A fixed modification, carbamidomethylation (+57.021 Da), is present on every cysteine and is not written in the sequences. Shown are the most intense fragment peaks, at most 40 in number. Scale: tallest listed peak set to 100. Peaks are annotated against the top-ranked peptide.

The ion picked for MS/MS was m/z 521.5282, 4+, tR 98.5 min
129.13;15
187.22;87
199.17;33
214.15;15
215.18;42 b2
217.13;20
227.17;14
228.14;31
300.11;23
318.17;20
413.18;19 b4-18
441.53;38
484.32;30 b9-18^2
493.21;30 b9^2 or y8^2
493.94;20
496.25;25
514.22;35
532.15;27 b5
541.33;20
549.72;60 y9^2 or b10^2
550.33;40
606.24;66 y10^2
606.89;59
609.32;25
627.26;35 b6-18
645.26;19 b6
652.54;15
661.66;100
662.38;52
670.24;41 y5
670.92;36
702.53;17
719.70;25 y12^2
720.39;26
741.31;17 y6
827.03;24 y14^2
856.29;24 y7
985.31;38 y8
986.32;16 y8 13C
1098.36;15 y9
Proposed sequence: TLSETIVQLIEDAEHKEK
Confidence in the match: very strong, 99%
Modified residues: none
Elemental formula: C90H151N23O33
Monoisotopic mass: 2082.0845 Da
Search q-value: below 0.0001
Neutral mass: 2082.084 Da
Order not shown by the fragments: T1-L2, S3-E4, V7-Q8, E14-K18

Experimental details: Organism(s): Salmonella phage SPN3US. Sample conditions: material: cells; medium: M9CA medium with glucose. Protease: trypsin. Instrument of acquisition: Orbitrap Fusion Lumos. The fragment scans are low resolution (about ±0.5 m/z).